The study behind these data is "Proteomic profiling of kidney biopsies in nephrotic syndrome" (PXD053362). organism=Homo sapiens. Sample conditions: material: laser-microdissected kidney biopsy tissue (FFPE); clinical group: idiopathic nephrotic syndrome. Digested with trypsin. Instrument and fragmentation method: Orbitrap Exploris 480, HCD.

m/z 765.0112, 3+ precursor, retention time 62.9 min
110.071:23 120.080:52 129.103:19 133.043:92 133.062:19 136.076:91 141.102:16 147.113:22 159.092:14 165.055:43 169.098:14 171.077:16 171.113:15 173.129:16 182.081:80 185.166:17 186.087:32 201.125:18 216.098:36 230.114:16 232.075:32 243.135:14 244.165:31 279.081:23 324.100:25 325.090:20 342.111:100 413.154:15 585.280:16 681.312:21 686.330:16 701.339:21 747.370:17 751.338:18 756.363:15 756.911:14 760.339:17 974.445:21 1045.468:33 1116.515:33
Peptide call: GQYVHTGSSGAASTQSLFTAC(cam)Y
Posterior probability: 90%
PTMs: carbamidomethylation on C21; Calculated mass: 2292.0117 Da; Precursor mass error: +0.0 ppm; Matched intensity: 68%; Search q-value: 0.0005; Protein match: Fructose-bisphosphate aldolase B (ALDOB, P05062); Position in protein: 341-362; Protein's organism: Homo sapiens; Specificity: one end was not made by the enzyme
Peak annotations:
110.071  immonium H
120.080  immonium F
133.043  immonium C(cam)
136.076  immonium Y
173.129  int SL-CO
182.081  y1
186.087  b2
201.125  int SL
216.098  int QS
230.114  int TQ
232.075  int AC(cam)
324.100  y2-H2O
342.111  y2
413.154  y3
585.280  b5
686.330  b6
751.338  b16-H2O²⁺
760.339  b16²⁺
974.445  b10
1045.468  b11
1116.515  b12